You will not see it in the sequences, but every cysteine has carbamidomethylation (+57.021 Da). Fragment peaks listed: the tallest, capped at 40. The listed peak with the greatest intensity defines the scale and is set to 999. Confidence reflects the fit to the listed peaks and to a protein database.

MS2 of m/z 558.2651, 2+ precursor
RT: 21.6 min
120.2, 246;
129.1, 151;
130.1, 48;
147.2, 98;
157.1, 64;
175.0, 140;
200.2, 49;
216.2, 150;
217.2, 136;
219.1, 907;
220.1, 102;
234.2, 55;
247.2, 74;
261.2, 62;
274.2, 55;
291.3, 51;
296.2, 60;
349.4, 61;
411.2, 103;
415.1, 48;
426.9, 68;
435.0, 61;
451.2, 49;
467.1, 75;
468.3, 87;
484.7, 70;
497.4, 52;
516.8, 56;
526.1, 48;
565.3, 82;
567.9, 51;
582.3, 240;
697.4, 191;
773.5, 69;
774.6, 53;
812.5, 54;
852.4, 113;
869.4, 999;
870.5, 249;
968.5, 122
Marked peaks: 157.1 is y1-H2O, 175.0 is y1, 219.1 is a2, 247.2 is b2, 274.2 is y2, 349.4 is y6(2+), 411.2 is y3, 451.2 is y4-NH3, 468.3 is y4, 484.7 is y9(2+), 565.3 is y5-NH3, 582.3 is y5, 697.4 is y6, 812.5 is y7, 852.4 is y8-NH3, 869.4 is y8, 870.5 is y8 13C, 968.5 is y9
Likeliest peptide: FVGDDNGHVR
Confidence: 99%
Other contenders: none close
PTMs: none
Chemical formula: C47H70N16O16
Explained intensity: 67%
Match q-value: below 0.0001
From protein: Glutamate synthase, NADH/nadph, small subunit (MSMEG_3226, A0QXA2)
Protein positions: 366-375
Protein's organism: Mycolicibacterium smegmatis
Measured neutral mass: 1114.516 Da
Residues the ladder does not order: none

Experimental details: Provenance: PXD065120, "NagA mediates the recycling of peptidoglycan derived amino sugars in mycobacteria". Organism(s): Mycolicibacterium smegmatis. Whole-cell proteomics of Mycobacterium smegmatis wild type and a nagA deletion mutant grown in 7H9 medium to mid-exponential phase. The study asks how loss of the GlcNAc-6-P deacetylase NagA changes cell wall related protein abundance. The sample: material: whole cells; medium: Middlebrook 7H9; time: mid-exponential phase (OD600 0.8); genotype: wild type. The peptides come from proteins digested with trypsin. Instrument for these spectra: Orbitrap Fusion. Fragments were measured at unit resolution, so match them within 0.5 m/z.